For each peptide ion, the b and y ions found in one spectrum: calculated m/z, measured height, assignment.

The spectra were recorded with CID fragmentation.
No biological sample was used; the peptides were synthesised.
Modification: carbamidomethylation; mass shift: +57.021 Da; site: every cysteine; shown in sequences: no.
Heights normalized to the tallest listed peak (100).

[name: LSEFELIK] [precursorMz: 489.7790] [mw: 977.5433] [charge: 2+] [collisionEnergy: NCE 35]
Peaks
147.113   3 y1,
201.123   27 b2,
260.197   6 y2,
330.166   4 b3,
373.281   5 y3,
389.721   3 y6++,
433.237   2 y7++,
477.234   2 b4,
502.324   5 y4,
606.277   2 b5,
649.392   35 y5,
719.361   5 b6,
778.435   100 y6,
832.445   12 b7,
865.467   39 y7
END

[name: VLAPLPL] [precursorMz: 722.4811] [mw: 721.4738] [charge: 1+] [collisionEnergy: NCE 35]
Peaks
229.155   43 y2,
284.197   1 b3,
342.239   2 y3,
381.250   5 b4,
439.292   100 y4,
494.334   76 b5,
510.329   24 y5,
591.386   4 b6,
623.413   1 y6
END

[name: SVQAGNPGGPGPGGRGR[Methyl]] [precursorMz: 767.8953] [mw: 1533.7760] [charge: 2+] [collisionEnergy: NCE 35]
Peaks
246.156   5 y2,
315.166   29 b3,
384.217   12 y8++,
386.203   10 b4,
402.257   3 y3,
412.728   11 y9++,
441.239   12 y10++,
443.225   14 b5,
459.279   3 y4,
489.765   100 y11++,
516.300   5 y5,
546.786   15 y12++,
557.268   23 b6,
575.297   23 y13++,
610.816   78 y14++,
613.353   10 y6,
645.321   7 b15++,
654.321   10 b7,
673.832   3 b16++,
674.845   30 y15++,
711.342   34 b8,
724.379   29 y16++,
824.449   13 y9,
865.416   8 b10,
881.470   7 y10,
922.438   30 b11,
978.523   33 y11,
1019.490   2 b12,
1076.512   19 b13,
1133.533   24 b14,
1149.587   9 y13,
1220.624   5 y14,
1289.635   13 b15,
1346.656   25 b16,
1348.683   1 y15
END

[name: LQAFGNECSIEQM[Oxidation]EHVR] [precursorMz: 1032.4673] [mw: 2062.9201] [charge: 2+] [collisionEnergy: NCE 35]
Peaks
313.187   4 b3,
411.246   14 y3,
460.255   2 b4,
517.277   3 b5,
529.258   2 y8++,
540.289   13 y4,
572.774   3 y9++,
631.320   6 b6,
652.790   1 y10++,
687.324   16 y5,
717.311   2 y11++,
760.362   10 b7,
774.333   5 y12++,
802.843   15 y13++,
815.383   39 y6,
876.377   51 y14++,
895.877   2 b15++,
911.896   100 y15++,
920.393   6 b8,
944.425   74 y7,
945.411   28 b16++,
975.925   7 y16++,
1007.425   10 b9,
1057.510   15 y8,
1120.509   8 b10,
1144.542   25 y9,
1249.552   15 b11,
1304.572   36 y10,
1377.610   6 b12,
1433.615   13 y11,
1524.646   5 b13,
1547.658   11 y12,
1604.679   21 y13,
1653.688   4 b14,
1751.748   6 y14,
1790.747   8 b15,
1822.785   6 y15,
1889.816   14 b16
END

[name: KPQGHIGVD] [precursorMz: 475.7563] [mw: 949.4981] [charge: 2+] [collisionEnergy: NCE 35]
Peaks
226.155   7 b2,
233.113   3 y2,
270.642   5 y5++,
274.651   3 b5++,
290.135   3 y3,
331.193   7 b6++,
354.214   5 b3,
359.703   38 b7++,
363.182   3 y7++,
403.219   15 y4,
409.238   100 b8++,
411.235   12 b4,
548.294   28 b5,
597.299   5 y6,
661.378   25 b6,
718.399   9 b7,
725.358   4 y7,
817.468   1 b8,
822.410   12 y8
END

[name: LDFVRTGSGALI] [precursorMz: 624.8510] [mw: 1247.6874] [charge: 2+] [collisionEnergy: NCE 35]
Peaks
245.186   15 y2,
376.187   8 b3,
395.216   8 b7++,
437.261   4 y9++,
460.277   4 y5,
467.243   8 b9++,
475.255   8 b4,
502.762   46 b10++,
510.795   19 y10++,
517.298   8 y6,
559.304   100 b11++,
568.309   19 y11++,
631.356   12 b5,
732.404   8 b6,
774.447   23 y8,
789.425   8 b7,
873.515   12 y9,
876.457   12 b8,
1004.516   58 b10,
1020.584   8 y10,
1117.600   15 b11
END

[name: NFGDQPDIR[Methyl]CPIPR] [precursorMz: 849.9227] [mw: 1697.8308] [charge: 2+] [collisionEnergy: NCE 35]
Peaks
463.274   13 y7++,
482.309   2 y4,
520.787   3 y8++,
529.257   1 b9++,
562.226   2 b5,
569.313   2 y9++,
633.343   28 y10++,
642.339   4 y5,
690.856   2 y11++,
714.340   100 b12++,
719.367   1 y12++,
762.867   1 b13++,
774.305   4 b7,
792.901   3 y13++,
812.456   5 y6,
925.540   7 y7,
1427.674   2 b12
END